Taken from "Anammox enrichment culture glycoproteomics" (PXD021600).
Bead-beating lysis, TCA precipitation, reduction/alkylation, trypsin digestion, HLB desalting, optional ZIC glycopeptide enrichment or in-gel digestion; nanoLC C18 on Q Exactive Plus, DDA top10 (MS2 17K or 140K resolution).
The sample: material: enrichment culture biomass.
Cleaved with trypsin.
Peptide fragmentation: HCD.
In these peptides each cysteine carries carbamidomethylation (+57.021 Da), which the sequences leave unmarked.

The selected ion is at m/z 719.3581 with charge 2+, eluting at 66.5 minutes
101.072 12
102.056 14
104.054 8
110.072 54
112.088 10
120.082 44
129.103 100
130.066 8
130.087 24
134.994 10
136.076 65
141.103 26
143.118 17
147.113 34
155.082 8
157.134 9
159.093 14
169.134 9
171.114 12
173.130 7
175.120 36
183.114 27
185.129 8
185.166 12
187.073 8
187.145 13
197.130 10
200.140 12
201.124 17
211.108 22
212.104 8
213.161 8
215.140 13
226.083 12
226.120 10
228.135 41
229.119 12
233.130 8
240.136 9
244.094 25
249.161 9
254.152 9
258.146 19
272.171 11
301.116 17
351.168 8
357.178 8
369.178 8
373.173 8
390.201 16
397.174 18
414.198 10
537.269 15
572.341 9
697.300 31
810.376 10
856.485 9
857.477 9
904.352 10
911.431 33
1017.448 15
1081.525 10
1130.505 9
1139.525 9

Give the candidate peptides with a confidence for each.
#1 LNEGITICFNEK (firm)

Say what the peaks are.
102.056 immonium E; 120.082 immonium F; 129.103 y1-18; 130.087 y1-17; 147.113 y1; 200.140 a2; 211.108 b2-17; 228.135 b2; 258.146 y2-18; 301.116 internal-NEG; 357.178 b3; 373.173 y3-17; 390.201 y3; 397.174 b4-17; 414.198 b4; 537.269 y4; 697.300 y5; 810.376 y6; 911.431 y7

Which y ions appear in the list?
y1, y3, y4, y5, y6 and y7.

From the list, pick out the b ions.
b2, b3 and b4.

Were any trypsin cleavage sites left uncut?
Missed cleavages: none.